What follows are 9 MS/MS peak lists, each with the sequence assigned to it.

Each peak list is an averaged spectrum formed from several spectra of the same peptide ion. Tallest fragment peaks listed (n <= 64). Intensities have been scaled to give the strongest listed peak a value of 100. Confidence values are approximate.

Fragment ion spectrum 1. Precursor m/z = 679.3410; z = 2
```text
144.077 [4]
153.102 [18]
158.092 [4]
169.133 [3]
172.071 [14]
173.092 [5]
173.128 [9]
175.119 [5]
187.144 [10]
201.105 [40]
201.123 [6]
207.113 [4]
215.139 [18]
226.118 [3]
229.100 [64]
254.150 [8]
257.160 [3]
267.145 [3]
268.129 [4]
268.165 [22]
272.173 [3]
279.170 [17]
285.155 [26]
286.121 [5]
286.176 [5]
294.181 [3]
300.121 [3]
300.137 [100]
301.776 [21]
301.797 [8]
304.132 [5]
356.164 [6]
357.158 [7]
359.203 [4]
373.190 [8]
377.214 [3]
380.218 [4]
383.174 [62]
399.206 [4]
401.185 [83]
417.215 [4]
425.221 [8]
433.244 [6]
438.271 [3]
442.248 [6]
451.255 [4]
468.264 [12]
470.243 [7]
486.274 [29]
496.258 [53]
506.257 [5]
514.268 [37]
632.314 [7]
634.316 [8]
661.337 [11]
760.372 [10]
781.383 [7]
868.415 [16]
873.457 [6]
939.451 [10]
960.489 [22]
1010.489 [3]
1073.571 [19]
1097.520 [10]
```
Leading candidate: FISAASFQETTR
Assignment confidence: fairly confident
Competing matches: none
PTMs: none
Residues the ladder does not order: F1-I2
What each peak is: y1-NH3 at 158.09 | y1 at 175.12 | y3-H2O at 359.20 | y3 at 377.21 | y4 at 506.26 | y5 at 634.32 | y6 at 781.38 | y7 at 868.42 | y8 at 939.45 | y9 at 1010.49 | y10 at 1097.52

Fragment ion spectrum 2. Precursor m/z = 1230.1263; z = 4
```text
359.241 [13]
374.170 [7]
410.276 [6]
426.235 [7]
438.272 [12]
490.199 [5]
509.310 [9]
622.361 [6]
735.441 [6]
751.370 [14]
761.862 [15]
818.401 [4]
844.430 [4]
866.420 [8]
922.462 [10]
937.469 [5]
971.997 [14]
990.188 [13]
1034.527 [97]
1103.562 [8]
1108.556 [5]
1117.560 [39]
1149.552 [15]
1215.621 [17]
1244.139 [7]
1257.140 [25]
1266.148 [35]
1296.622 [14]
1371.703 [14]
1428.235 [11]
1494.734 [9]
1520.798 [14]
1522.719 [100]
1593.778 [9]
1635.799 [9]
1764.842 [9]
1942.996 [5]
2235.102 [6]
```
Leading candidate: ETIELAEQVNHTEVHLVGAYPVTPIN[Deamidated]IAIELPEFDPSVYNDAIR
Assignment confidence: fairly confident
Competing matches: none
PTMs: deamidation on N26
Residues the ladder does not order: E1-V14, H15-L16, G18-Y20, P21-V22, P24-A28, P32-E33, S37-V38, Y39-D41, A42-R44
What each peak is: y3 at 359.24 | int. PEF at 374.17 | y6 at 751.37 | y13(2+) at 761.86 | y14(2+) at 818.40 | b23(3+) at 844.43 | b16(2+) at 922.46 | y8 at 937.47 | b17(2+) at 972.00 | y9 at 1034.53 | b20-H2O(2+) at 1108.56 | b20(2+) at 1117.56 | y10 at 1149.55 | b22(2+) at 1215.62 | b23-H2O(2+) at 1257.14 | b23(2+) at 1266.15 | y11 at 1296.62 | b28(2+) at 1520.80 | y13 at 1522.72 | b14 at 1593.78 | y14 at 1635.80 | y15 at 1764.84 | b17 at 1943.00

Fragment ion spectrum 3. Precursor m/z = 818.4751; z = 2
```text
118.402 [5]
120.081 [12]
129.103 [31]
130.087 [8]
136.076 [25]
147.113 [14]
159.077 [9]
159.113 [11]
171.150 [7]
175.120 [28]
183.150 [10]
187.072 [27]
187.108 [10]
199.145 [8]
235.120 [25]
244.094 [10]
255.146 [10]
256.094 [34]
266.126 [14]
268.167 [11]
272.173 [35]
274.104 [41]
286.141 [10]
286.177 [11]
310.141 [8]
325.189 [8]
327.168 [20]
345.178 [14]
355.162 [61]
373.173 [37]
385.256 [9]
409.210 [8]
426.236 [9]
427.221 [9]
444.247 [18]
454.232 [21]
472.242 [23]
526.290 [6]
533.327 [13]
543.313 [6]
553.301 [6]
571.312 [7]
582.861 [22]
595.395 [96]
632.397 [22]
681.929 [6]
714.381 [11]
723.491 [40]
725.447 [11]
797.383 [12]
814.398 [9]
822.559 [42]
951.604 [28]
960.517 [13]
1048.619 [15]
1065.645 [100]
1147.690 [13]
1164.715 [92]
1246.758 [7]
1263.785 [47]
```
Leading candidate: GESVVVNEVKPLLPR
Assignment confidence: confident
Competing matches: none
PTMs: none
Residues the ladder does not order: G1-E2, P11-L12
What each peak is: a2 at 159.08 | int. SV-CO at 159.11 | int. VV-CO at 171.15 | y1 at 175.12 | b2 at 187.07 | int. SV at 187.11 | int. VV at 199.15 | int. NE at 244.09 | y2-NH3 at 255.15 | b3-H2O at 256.09 | int. SVV-H2O at 268.17 | y2 at 272.17 | b3 at 274.10 | int. SVV at 286.18 | a4 at 345.18 | b4-H2O at 355.16 | b4 at 373.17 | y3 at 385.26 | a5 at 444.25 | b5-H2O at 454.23 | b5 at 472.24 | y9(2+) at 533.33 | a6 at 543.31 | b6-H2O at 553.30 | b6 at 571.31 | y10(2+) at 582.86 | y5 at 595.40 | y11(2+) at 632.40 | y12(2+) at 681.93 | y6 at 723.49 | y13(2+) at 725.45 | b8 at 814.40 | y7 at 822.56 | y8 at 951.60 | y9-NH3 at 1048.62 | y9 at 1065.65 | y10-NH3 at 1147.69 | y10 at 1164.72 | y11-NH3 at 1246.76 | y11 at 1263.79

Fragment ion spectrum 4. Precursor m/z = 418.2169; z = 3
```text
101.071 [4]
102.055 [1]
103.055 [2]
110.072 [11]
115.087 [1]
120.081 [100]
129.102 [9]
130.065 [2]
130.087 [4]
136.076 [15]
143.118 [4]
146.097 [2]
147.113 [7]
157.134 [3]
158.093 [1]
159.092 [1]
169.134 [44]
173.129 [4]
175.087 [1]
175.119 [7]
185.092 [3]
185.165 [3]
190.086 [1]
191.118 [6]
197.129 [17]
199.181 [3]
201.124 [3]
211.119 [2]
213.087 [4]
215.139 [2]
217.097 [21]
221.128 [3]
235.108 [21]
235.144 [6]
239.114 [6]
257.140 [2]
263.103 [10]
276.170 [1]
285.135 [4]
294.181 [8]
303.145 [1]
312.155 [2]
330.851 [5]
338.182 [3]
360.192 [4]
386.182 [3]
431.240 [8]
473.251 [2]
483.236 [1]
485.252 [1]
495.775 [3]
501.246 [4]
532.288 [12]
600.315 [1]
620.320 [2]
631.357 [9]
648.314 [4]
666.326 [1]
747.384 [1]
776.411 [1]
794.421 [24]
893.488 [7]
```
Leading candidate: FDPVYVTHFK
Assignment confidence: confident
Competing matches: none
PTMs: none
Residues the ladder does not order: F1-D2
What each peak is: H immonium at 110.07 | F immonium at 120.08 | y1-H2O at 129.10 | y1-NH3 at 130.09 | Y immonium at 136.08 | y1 at 147.11 | int. PV-CO at 169.13 | int. VT-CO at 173.13 | int. DP-CO at 185.09 | int. PV at 197.13 | int. VT at 201.12 | int. TH-CO at 211.12 | int. DP at 213.09 | a2 at 235.11 | int. TH at 239.11 | int. HF-CO at 257.14 | b2 at 263.10 | y2-H2O at 276.17 | int. HF at 285.14 | y2 at 294.18 | int. DPV at 312.16 | y8(3+) at 330.85 | int. VTH at 338.18 | int. PVY at 360.19 | int. THF at 386.18 | y3 at 431.24 | int. VTHF at 485.25 | y8(2+) at 495.78 | int. YVTH at 501.25 | y4 at 532.29 | y5 at 631.36 | y6-H2O at 776.41 | y6 at 794.42 | y7 at 893.49

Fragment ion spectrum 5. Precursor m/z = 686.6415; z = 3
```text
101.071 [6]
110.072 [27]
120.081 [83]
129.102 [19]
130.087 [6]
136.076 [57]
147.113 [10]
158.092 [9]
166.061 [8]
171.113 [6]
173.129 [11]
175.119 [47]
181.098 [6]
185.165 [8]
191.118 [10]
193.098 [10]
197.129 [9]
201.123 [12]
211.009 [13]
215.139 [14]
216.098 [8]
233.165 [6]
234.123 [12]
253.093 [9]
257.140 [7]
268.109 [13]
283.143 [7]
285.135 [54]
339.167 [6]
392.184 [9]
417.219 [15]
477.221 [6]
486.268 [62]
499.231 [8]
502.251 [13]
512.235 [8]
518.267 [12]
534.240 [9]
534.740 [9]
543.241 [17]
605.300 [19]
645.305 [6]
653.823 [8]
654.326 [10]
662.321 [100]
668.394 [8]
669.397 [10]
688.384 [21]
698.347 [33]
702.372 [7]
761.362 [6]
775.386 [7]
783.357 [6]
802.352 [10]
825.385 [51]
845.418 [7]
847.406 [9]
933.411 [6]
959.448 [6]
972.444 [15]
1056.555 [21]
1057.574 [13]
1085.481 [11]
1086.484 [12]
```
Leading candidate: FHVFHDSTN[Deamidated]FYGSTGNAR
Assignment confidence: confident
Competing matches: none
PTMs: deamidation on N9
Residues the ladder does not order: F1-H2, V3-D6, S7-N9, G15-A17
What each peak is: H immonium at 110.07 | F immonium at 120.08 | Y immonium at 136.08 | y1-NH3 at 158.09 | y1 at 175.12 | int. HD at 253.09 | a2 at 257.14 | b2 at 285.14 | b6(2+) at 392.18 | y4 at 417.22 | b8-H2O(2+) at 477.22 | int. VFHD at 499.23 | y5 at 518.27 | y6 at 605.30 | y7 at 662.32 | b6 at 783.36 | y8 at 825.39 | y9 at 972.44

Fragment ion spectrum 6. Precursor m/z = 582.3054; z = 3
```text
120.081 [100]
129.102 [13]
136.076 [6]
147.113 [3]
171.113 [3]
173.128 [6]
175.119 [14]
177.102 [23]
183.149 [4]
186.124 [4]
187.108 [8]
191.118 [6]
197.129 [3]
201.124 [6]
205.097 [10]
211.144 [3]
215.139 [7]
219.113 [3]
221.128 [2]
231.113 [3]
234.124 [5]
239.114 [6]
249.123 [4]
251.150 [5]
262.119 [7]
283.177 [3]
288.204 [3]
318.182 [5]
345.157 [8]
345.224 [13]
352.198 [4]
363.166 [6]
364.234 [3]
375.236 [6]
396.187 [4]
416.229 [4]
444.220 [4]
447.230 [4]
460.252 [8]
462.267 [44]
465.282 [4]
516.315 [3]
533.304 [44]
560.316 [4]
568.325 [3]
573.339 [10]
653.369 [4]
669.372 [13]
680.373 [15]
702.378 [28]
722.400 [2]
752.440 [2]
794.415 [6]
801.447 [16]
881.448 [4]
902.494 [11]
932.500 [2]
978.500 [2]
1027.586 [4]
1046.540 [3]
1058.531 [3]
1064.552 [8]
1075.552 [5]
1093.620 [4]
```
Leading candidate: GFILHTPPSN[Deamidated]FASSIR
Assignment confidence: confident
Competing matches: none
PTMs: deamidation on N10
Residues the ladder does not order: G1-F2, L4-H5, P7-N10
What each peak is: F immonium at 120.08 | int. SI-CO at 173.13 | y1 at 175.12 | a2 at 177.10 | int. FA-CO at 191.12 | int. SI at 201.12 | b2 at 205.10 | int. FA at 219.11 | int. HT at 239.11 | int. LH at 251.15 | y2 at 288.20 | b3 at 318.18 | int. LHT at 352.20 | int. ILH at 364.23 | y3 at 375.24 | y4 at 462.27 | int. ILHT at 465.28 | y5 at 533.30 | b5 at 568.33 | b6 at 669.37 | y6 at 680.37 | b9-H2O at 932.50 | y10-H2O at 1058.53

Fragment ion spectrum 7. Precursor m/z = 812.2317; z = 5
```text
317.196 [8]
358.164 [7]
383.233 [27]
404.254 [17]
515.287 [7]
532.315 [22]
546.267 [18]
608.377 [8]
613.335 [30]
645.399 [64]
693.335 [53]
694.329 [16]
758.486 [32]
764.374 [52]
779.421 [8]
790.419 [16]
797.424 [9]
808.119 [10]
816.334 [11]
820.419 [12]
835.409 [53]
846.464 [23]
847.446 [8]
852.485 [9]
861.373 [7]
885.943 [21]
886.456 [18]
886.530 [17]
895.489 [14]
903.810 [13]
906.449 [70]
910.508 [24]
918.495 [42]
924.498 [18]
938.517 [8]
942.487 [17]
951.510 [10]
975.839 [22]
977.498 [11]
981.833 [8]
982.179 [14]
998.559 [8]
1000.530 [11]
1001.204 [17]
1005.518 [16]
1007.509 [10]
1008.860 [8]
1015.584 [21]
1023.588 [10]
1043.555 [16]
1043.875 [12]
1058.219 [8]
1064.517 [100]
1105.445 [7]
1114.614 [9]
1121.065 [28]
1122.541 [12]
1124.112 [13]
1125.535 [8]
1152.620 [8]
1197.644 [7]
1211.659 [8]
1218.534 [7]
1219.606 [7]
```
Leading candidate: GDPRPVLIAALHFLGQQVETHWQDFSVEQILQSAVK
Assignment confidence: fairly confident
Competing matches: none
PTMs: none
Residues the ladder does not order: G1-Q17, V18-D24, F25-S26, S33-K36
What each peak is: y4 at 404.25 | y5-NH3 at 515.29 | y5 at 532.32 | y6 at 645.40 | y7 at 758.49 | y8 at 886.53 | b24(3+) at 903.81 | b26(3+) at 981.83 | b26(3+) M+1 at 982.18 | y9-NH3 at 998.56 | y9 at 1015.58 | y18-NH3(2+) at 1064.52 | y19(2+) at 1122.54

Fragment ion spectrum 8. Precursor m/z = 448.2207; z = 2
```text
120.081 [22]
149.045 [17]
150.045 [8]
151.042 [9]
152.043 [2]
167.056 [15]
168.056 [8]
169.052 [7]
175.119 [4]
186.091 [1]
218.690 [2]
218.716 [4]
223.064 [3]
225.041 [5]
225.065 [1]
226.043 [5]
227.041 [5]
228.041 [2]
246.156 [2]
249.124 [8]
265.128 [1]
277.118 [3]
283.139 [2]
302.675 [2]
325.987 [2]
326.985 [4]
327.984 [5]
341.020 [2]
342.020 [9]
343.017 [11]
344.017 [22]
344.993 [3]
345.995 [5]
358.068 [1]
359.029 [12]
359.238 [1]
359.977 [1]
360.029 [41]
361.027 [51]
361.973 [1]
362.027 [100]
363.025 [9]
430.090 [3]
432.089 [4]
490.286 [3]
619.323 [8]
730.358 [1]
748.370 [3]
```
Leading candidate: FEEMIAR
Assignment confidence: fairly confident
Competing matches: none
PTMs: none
Residues the ladder does not order: none
What each peak is: F immonium at 120.08 | y1 at 175.12 | y2 at 246.16 | a2 at 249.12 | b2 at 277.12 | y3 at 359.24 | y4 at 490.29 | y5 at 619.32 | y6-H2O at 730.36 | y6 at 748.37

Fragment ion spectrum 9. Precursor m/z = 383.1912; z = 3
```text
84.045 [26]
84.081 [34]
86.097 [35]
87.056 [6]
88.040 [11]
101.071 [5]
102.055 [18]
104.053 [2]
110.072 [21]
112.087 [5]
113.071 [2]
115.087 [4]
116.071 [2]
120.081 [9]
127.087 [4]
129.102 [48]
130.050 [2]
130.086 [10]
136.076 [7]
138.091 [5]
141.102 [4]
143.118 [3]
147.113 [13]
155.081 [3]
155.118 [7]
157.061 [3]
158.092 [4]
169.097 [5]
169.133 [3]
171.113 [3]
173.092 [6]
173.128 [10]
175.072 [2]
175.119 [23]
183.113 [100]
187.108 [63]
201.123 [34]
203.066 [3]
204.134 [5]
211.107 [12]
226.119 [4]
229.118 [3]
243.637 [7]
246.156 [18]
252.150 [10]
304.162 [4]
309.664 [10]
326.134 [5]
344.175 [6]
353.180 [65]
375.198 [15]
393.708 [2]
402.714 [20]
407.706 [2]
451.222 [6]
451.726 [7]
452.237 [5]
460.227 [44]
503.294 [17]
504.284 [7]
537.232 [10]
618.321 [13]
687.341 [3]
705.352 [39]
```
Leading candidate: EVDVSDKEAR
Assignment confidence: confident
Competing matches: none
PTMs: none
Residues the ladder does not order: E1-V2
What each peak is: E-H2O immonium at 84.05 | K-NH3 immonium at 84.08 | D immonium at 88.04 | a1 at 102.06 | R-NH3 immonium at 112.09 | y1-NH3 at 158.09 | int. VS-H2O at 169.10 | int. SD-CO at 175.07 | y1 at 175.12 | int. VS at 187.11 | a2 at 201.12 | int. SD at 203.07 | b2-H2O at 211.11 | b2 at 229.12 | y4-NH3(2+) at 243.64 | y2 at 246.16 | y4(2+) at 252.15 | y5(2+) at 309.66 | b3-H2O at 326.13 | y6-H2O(2+) at 344.18 | y6(2+) at 353.18 | y3 at 375.20 | y7-H2O(2+) at 393.71 | y7(2+) at 402.71 | y8-H2O(2+) at 451.22 | y8(2+) at 460.23 | y4 at 503.29 | y5 at 618.32 | y6-H2O at 687.34 | y6 at 705.35

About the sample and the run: The origin of the sample is Escherichia coli. For these spectra the fragmentation method was HCD.